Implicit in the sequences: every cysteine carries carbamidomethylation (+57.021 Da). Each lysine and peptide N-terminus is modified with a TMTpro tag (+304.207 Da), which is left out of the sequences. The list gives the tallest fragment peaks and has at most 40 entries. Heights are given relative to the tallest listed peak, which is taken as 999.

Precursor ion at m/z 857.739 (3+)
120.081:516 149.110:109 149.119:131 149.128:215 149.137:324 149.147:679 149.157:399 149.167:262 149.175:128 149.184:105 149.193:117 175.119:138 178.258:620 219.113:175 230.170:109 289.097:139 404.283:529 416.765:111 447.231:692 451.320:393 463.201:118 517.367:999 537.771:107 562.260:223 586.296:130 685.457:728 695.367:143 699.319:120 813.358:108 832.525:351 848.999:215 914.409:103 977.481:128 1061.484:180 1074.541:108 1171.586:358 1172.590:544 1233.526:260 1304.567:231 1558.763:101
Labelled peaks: y1 +R 175.119 | y5 447.231 | y6 +N[+0.9840] 562.260 | y7 +H 699.319 | y8 +N 813.358 | y9 +T 914.409 | y10 +F 1061.484 | y12 +GD 1233.526 | y13 +A 1304.567 | b1 +V 404.283 | b2 +I 517.367 | b4 +PA 685.457 | b5 +F 832.525 | int. AF 219.113 | int. CQ 289.097 | int. PAFM[+15.9949] 463.201 | imm(F) 120.081
Possible identities: {"VIPAFM[+15.9949]CQAGDFTNHN[+0.9840]GTGGR": "99%"}
Calculated mass: 2570.1967 Da | Bonds covered: 13 of 20 | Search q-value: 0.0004 | Organism: Mus musculus | Neutral mass: 2570.195 Da | Order not shown by the fragments: P3-A4, M6-Q8, G10-D11, G17-G20

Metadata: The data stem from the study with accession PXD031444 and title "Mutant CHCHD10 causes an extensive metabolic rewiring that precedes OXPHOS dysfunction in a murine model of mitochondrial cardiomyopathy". The sample analysed here came from Mus musculus. Experimental condition: material: heart. Digestion: trypsin. MS2 spectra: HCD, acquired on Orbitrap Fusion Lumos.